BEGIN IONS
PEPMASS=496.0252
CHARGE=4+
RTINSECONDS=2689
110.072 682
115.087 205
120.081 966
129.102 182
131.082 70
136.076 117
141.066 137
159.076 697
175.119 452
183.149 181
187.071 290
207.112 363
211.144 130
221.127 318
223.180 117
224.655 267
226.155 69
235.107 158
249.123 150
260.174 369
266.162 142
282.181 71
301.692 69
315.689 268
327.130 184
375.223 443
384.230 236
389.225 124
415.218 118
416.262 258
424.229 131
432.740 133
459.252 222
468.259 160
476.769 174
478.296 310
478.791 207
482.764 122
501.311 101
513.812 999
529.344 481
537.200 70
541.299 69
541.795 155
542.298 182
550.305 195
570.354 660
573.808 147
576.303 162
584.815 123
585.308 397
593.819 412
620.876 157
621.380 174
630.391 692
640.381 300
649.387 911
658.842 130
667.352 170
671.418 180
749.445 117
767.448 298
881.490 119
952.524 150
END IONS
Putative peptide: HKPLATFSFANHTIQIR
P(correct): 0.99
Molecular formula: C91H141N27O23
Theoretical neutral mass: 1980.0694 Da
Mass error: +1.2 ppm
Explained intensity: 54%
Bond coverage: 11 of 16
Species: Homo sapiens
Neutral mass: 1980.072 Da
Assignments: 120.081 is immonium F; 630.391 is y5; 110.072 is immonium H; 529.344 is y4; 175.119 is y1; 375.223 is y6-H2O²⁺; 593.819 is y10²⁺; 585.308 is y10-NH3²⁺; 207.112 is int. FS-CO; 221.127 is int. TF-CO; 767.448 is y6; 315.689 is b6-H2O²⁺; 416.262 is y3; 384.230 is y6²⁺; 550.305 is y9²⁺; 542.298 is b10-H2O²⁺ isotope; 183.149 is int. PL-CO; 476.769 is y8²⁺; 667.352 is y11²⁺; 468.259 is y8-NH3²⁺; 235.107 is int. FS; 541.795 is b10-H2O²⁺; 249.123 is int. TF; 952.524 is y8; 266.162 is b2; 432.740 is b8-H2O²⁺; 658.842 is y11-NH3²⁺; 211.144 is int. PL; 389.225 is b7-H2O²⁺; 584.815 is y10-H2O²⁺; 881.490 is y7; 749.445 is y6-H2O; 282.181 is int. PLA; 226.155 is int. KP; 541.299 is y9-H2O²⁺

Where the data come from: Source organism: Homo sapiens. Peptides were fragmented with HCD.